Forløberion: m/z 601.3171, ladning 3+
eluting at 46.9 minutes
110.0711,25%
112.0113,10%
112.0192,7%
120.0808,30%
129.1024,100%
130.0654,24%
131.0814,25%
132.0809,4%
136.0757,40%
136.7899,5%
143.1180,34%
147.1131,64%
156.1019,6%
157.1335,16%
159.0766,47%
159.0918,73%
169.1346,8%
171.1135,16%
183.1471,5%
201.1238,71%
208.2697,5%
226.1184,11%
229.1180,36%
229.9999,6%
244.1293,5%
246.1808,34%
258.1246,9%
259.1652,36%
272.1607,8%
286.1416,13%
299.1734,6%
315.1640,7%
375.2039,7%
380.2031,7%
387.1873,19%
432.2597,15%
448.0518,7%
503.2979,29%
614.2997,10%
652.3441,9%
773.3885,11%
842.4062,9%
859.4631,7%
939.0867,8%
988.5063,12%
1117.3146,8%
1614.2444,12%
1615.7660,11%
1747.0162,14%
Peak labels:
147.1131	y1 +K
246.1808	y2 +V
432.2597	y3 +W
503.2979	y4 +A
859.4631	y7 +ENI
988.5063	y8 +E
159.0766	b2 +TG
272.1607	b3 +I
387.1873	b4 +D
129.1024	y1-18
131.0814	a2
286.1416	internal GID
299.1734	internal NIA
315.1640	internal ADK
159.0918	immonium W
Rank 1: TGIDIADKEENIAWVK (firm)
Elemental formula: C80H128N20O27
Calculated monoisotopic mass: 1800.9258 Da
Explained intensity: 47%
Bond coverage: 9 of 15
Observed mass: 1800.929 Da
Order taken from the database: T1-G2, I5-K8, E10-I12

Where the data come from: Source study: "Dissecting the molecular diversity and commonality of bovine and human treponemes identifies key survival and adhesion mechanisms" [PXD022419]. Digest: trypsin. Note that the instrument was Q Exactive.